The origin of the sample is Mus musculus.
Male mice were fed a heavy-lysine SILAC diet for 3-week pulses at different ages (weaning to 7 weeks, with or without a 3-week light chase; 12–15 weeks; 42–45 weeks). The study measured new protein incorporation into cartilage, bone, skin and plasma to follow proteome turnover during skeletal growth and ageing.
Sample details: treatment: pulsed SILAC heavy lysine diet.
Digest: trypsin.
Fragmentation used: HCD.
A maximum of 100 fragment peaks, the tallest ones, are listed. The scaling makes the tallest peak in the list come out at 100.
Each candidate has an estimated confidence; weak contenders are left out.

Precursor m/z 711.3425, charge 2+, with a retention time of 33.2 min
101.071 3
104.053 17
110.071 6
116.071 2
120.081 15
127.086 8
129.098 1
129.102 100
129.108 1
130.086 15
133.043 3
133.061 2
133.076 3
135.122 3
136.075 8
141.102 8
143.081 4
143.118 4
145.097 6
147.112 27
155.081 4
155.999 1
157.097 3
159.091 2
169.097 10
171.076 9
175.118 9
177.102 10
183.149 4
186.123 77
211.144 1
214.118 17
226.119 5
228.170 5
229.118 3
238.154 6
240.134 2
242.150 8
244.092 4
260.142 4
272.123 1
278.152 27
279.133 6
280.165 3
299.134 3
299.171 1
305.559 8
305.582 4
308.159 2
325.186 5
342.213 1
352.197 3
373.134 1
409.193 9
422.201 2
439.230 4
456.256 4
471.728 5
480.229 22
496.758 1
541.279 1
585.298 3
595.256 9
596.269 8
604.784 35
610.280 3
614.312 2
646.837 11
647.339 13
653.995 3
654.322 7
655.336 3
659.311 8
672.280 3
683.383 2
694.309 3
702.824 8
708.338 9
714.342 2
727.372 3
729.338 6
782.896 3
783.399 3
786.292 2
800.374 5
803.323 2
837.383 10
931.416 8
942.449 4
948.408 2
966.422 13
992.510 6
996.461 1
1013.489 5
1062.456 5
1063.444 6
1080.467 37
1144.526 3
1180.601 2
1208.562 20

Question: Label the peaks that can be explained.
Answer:
| m/z | ion |
|---|---|
| 104.053 | Imm-M |
| 129.102 | y1-H2O |
| 130.086 | y1-NH3 |
| 147.112 | y1 |
| 186.123 | a2 |
| 214.118 | b2 |
| 228.170 | int(VK) |
| 229.118 | int(LD) |
| 244.092 | int(NE) |
| 260.142 | y2-H2O |
| 278.152 | y2 |
| 325.186 | b3-NH3 |
| 342.213 | b3 |
| 373.134 | int(NEE) |
| 409.193 | y3 |
| 439.230 | b4-NH3 |
| 456.256 | b4 |
| 471.728 | b8 2+ |
| 480.229 | y4 |
| 585.298 | b5 |
| 595.256 | y5 |
| 596.269 | y10-NH3 2+ |
| 604.784 | y10 2+ |
| 654.322 | y11 2+ |
| 702.824 | p-NH3 2+ |
| 708.338 | y6 |
| 714.342 | b6 |
| 837.383 | y7 |
| 942.449 | b8 |
| 948.408 | y8-H2O |
| 966.422 | y8 |
| 996.461 | b9-NH3 |
| 1013.489 | b9 |
| 1062.456 | y9-H2O |
| 1063.444 | y9-NH3 |
| 1080.467 | y9 |
| 1144.526 | b10 |
| 1208.562 | y10 |

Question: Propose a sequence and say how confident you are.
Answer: NVKNEELDAMMK, near certain, 99%

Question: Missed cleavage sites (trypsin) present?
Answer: 1 (after K3).

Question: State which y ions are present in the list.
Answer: y1, y2, y3, y4, y5, y6, y7, y8, y9, y10 and y11.

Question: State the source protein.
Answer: Myosin regulatory light chain 11 (Myl11, P97457), residues 61 to 72 (not unique: other genes encoding it, 1).